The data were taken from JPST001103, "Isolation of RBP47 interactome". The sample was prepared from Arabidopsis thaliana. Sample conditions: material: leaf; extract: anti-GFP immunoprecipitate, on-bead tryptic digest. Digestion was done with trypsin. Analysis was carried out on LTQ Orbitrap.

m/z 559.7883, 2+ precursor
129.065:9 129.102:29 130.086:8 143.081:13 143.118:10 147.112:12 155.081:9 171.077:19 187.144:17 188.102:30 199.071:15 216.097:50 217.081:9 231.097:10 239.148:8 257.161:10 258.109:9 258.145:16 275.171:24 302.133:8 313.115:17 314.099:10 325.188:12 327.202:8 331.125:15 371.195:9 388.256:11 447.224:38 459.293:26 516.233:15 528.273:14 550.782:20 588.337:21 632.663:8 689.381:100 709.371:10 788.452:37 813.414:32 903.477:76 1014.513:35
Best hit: NTDVTEAIQK
Reliability: 99%
Modifications: none; Theoretical neutral mass: 1117.5615 Da; Error: +0.5 ppm; Backbone bonds with an ion: 8 of 9; Source protein: ERBB-3 BINDING PROTEIN 1 (EBP1, Q96327); Protein positions: 162-171; Species: Arabidopsis thaliana; Measured neutral mass: 1117.562 Da; Residues whose order the peaks leave open: N1-T2
Peak annotations: 689.381 = y6, 903.477 = y8, 216.097 = b2, 788.452 = y7, 188.102 = a2, 129.102 = y1-18, 459.293 = y4, 275.171 = y2, 588.337 = y5, 550.782 = precursor-18^2+, 313.115 = b3-18, 258.145 = y2-17, 199.071 = b2-17, 331.125 = b3, 147.112 = y1, 388.256 = y3, 231.097 = int. TE, 257.161 = y2-18, 314.099 = b3-17, 217.081 = int. TD, 130.086 = y1-17, 302.133 = int. TEA